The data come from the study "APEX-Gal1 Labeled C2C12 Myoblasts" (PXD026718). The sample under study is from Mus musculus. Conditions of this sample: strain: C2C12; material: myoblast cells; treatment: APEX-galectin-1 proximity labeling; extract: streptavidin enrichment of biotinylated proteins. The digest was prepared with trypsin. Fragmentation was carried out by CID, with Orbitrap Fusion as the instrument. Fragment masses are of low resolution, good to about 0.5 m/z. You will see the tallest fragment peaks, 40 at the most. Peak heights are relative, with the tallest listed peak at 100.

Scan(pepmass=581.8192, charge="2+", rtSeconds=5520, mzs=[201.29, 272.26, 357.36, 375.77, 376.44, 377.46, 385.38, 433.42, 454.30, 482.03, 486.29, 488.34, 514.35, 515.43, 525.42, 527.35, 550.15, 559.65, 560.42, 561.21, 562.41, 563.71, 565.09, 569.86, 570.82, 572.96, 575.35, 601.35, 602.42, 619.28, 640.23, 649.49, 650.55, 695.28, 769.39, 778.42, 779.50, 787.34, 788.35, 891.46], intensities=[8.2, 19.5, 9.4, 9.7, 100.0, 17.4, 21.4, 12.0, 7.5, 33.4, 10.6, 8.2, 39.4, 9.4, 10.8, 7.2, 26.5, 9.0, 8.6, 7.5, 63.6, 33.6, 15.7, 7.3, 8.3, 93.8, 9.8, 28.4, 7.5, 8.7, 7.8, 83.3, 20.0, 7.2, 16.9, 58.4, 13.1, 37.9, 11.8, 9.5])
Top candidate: AEALESWK[+229.1629] (high, 99%)
Calculated mass: 1161.6233 Da | Intensity explained: 77% | From protein: Adhesion G protein-coupled receptor L2 (Adgrl2, Q8JZZ7) | Location: 623-630 | Species: Mus musculus | Measured neutral mass: 1161.624 Da | Order not shown by the fragments: A1-E2
Marked peaks: 201.29 = b2+ | 272.26 = b3+ | 376.44 = y1+ | 377.46 = y1+ iso1 | 385.38 = b4+ | 482.03 = y6++ | 486.29 = a5+ | 514.35 = b5+ | 515.43 = b5+ iso1 | 562.41 = y2+ | 572.96 = prec-H2O++ | 601.35 = b6+ | 602.42 = b6+ iso1 | 649.49 = y3+ | 650.55 = y3+ iso1 | 769.39 = b7-H2O+ | 778.42 = y4+ | 779.50 = y4+ iso1 | 787.34 = b7+ | 788.35 = b7+ iso1 | 891.46 = y5+